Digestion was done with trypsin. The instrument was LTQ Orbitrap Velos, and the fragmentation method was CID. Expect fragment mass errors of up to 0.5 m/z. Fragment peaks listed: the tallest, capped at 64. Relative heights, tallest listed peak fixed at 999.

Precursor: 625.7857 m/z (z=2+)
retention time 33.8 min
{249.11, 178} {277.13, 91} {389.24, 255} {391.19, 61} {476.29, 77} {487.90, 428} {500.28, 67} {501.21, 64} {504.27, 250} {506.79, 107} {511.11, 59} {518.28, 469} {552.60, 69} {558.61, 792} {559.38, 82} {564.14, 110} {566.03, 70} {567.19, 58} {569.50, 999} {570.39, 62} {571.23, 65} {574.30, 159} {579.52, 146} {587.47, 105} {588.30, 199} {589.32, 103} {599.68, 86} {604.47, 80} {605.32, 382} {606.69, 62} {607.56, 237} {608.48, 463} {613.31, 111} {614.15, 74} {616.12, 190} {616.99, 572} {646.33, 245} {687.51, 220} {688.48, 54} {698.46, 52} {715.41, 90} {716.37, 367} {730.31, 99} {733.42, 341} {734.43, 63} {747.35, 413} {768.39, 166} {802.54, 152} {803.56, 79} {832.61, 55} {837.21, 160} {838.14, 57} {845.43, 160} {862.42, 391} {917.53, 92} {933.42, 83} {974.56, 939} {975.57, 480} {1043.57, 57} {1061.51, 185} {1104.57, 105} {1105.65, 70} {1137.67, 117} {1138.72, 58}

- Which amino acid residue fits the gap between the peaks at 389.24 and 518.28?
  A gap of 129.04 fits glutamate (E), residue mass 129.04.

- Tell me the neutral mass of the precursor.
  1249.557 Da, where the mass equals 2 times (m/z − 1.00728).

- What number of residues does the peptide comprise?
  12 residues.

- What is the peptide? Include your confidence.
  FENLTGAEAQNG, 0.99

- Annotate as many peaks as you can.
  249.11 is a2, 277.13 is b2, 389.24 is y4, 391.19 is b3, 476.29 is a4, 500.28 is y5-H2O, 504.27 is b4, 518.28 is y5, 571.23 is y6-H2O, 588.30 is b5-NH3, 589.32 is y6, 605.32 is b5, 616.99 is parent-H2O++, 646.33 is y7, 715.41 is b7-H2O, 716.37 is b7-NH3, 730.31 is y8-NH3, 733.42 is b7, 734.43 is b7 iso1, 747.35 is y8, 845.43 is b8-NH3, 862.42 is b8, 933.42 is b9, 974.56 is y10, 975.57 is y10 iso1, 1043.57 is b10-H2O, 1061.51 is b10